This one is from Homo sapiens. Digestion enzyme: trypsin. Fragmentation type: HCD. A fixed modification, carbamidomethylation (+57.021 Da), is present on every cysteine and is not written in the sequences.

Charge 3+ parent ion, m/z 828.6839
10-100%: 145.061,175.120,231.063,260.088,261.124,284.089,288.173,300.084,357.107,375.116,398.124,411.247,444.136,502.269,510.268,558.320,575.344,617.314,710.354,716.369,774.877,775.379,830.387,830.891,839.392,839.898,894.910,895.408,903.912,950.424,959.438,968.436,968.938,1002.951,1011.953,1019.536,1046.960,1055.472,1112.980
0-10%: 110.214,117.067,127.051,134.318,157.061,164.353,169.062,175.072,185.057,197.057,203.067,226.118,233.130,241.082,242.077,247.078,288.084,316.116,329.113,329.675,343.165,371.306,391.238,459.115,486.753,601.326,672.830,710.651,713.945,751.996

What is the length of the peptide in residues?
The peptide has 22 residues.

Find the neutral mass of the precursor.
It is 2483.030 Da, since (m/z − 1.00728) × 3 gives that value.

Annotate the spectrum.
a2 117.07
b2-H2O 127.05
b2 145.06
int SS-H2O 157.06
int SS 175.07
y1 175.12
int DS-H2O 185.06
int DS 203.07
int DD 231.06
b3-H2O 242.08
b3 260.09
int GDD 288.08
y4++ 288.17
int EEG 316.12
b4-H2O 357.11
b4 375.12
y3-NH3 411.25
b5-H2O 444.14
y8++ 510.27
y4-NH3 558.32
y4 575.34
y10++ 617.31
y11-H2O++ 672.83
y12++ 710.35
y13++ 774.88
y13++ isotope 775.38
y14-H2O++ 830.39
y14-H2O++ isotope 830.89
y14++ 839.39
y14++ isotope 839.90
y15-H2O++ 894.91
y15-NH3++ 895.41
y15++ 903.91
y16-H2O++ 959.44
y16++ 968.44
y16++ isotope 968.94
y17-H2O++ 1002.95
y17++ 1011.95
y8 1019.54
y18-NH3++ 1046.96
y18++ 1055.47
y19++ 1112.98

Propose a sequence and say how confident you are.
SGDDSSEEEEGEVDSEVEFPRR
Confidence: 99%
Not ruled out: none in contention

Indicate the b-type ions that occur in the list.
b2, b3 and b4.

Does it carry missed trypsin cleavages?
It contains 1, located after R21.

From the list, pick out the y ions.
y1, y4, y8, y10, y12, y13, y14, y15, y16, y17, y18 and y19.